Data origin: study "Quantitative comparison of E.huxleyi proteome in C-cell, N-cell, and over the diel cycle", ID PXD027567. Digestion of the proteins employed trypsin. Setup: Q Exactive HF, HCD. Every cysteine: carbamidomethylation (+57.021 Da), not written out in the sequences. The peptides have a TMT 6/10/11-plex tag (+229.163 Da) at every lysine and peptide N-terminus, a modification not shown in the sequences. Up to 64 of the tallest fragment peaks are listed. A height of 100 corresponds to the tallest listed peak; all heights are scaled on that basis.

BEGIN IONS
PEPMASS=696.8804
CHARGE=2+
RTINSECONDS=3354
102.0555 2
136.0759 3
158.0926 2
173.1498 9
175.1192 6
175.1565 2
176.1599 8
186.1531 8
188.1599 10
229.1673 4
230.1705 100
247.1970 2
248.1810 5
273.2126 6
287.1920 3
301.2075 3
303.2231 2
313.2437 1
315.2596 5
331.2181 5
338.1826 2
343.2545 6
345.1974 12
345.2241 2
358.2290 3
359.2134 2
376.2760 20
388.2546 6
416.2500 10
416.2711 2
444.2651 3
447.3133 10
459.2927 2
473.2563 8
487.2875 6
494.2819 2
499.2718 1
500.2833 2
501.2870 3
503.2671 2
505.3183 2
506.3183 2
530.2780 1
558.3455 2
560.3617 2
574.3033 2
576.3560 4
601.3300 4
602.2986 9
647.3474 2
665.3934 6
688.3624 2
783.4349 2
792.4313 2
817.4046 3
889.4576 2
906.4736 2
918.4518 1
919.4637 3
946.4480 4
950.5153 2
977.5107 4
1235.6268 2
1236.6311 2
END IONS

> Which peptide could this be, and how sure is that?
WANSEEAK
Estimated confidence: very high
Close rivals: none found

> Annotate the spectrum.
[(102.0555, "imm. E"), (230.1705, "tag ion"), (376.2760, "y1"), (388.2546, "a1"), (416.2500, "b1"), (447.3133, "y2"), (459.2927, "a2"), (487.2875, "b2"), (558.3455, "y3-H2O"), (576.3560, "y3"), (601.3300, "b3"), (688.3624, "b4"), (792.4313, "y5"), (817.4046, "b5"), (906.4736, "y6"), (918.4518, "a6"), (946.4480, "b6"), (977.5107, "y7")]